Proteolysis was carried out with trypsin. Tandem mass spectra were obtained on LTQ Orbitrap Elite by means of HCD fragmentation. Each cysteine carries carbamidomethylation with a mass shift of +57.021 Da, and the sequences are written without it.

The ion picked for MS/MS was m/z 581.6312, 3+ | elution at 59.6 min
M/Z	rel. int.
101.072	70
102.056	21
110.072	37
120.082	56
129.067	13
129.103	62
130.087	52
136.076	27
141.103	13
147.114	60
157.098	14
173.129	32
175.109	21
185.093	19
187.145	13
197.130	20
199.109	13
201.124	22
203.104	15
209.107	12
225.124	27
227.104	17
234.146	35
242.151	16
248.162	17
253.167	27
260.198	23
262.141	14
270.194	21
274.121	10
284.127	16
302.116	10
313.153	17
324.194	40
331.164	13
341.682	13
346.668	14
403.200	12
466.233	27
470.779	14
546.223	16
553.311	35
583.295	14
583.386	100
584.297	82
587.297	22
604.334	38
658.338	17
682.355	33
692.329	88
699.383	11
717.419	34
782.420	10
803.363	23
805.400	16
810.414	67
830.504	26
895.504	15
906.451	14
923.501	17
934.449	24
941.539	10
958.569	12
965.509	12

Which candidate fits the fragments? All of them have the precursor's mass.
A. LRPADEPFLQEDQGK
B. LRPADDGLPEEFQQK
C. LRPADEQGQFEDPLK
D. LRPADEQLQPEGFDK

D

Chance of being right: 0.99
Peak labels:
mz,ion
147.114,y1
262.141,y2
466.233,y4
692.329,y6
346.668,y6^2+
270.194,b2
553.311,b5
682.355,b6
341.682,b6^2+
810.414,b7
923.501,b8
129.103,y1-H2O
130.087,y1-NH3
803.363,y7-NH3
253.167,b2-NH3
782.420,a7
895.504,a8
284.127,int. PAD
546.223,int. PEGFD
101.072,Imm-Q
102.056,Imm-E
120.082,Imm-F